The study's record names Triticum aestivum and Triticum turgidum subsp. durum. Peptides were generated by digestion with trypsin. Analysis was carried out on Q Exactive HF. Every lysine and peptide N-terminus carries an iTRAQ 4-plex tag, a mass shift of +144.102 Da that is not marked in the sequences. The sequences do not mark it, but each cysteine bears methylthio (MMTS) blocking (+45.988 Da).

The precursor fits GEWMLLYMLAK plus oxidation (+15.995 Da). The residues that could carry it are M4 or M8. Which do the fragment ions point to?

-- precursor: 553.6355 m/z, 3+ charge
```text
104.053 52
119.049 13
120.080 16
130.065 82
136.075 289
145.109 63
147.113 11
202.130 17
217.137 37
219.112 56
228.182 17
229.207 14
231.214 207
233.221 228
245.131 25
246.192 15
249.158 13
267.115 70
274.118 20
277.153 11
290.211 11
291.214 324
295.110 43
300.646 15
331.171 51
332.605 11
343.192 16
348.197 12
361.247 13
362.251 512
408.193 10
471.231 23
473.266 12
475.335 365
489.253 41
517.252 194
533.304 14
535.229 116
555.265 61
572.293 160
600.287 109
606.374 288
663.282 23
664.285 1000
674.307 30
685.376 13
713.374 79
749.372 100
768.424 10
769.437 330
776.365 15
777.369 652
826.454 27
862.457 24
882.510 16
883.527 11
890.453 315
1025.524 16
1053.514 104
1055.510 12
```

Modification site M4, peptide GEWM[Oxidation]LLYMLAK. Putting the modification on M4 matches b4+ at 664.285, y5+ at 769.437 and b5+ at 777.369; putting it on M8 does not.

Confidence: 99%
Assignments: 104.05 -> imm(M) | 136.08 -> imm(Y) | 145.11 -> tag ion | 202.13 -> b1+ | 217.14 -> int(ML-CO) | 245.13 -> int(ML) | 249.16 -> int(LY-CO) | 267.12 -> int(YM-CO) | 277.15 -> int(LY) | 291.21 -> y1+ | 295.11 -> int(YM) | 331.17 -> b2+ | 362.25 -> y2+ | 408.19 -> int(LYM) | 475.34 -> y3+ | 489.25 -> a3+ | 517.25 -> b3+ | 600.29 -> b4-CH4SO+ | 606.37 -> y4+ | 664.29 -> b4+ | 713.37 -> b5-CH4SO+ | 749.37 -> a5+ | 769.44 -> y5+ | 777.37 -> b5+ | 826.45 -> b6-CH4SO+ | 862.46 -> a6+ | 890.45 -> b6+ | 1025.52 -> a7+ | 1053.51 -> b7+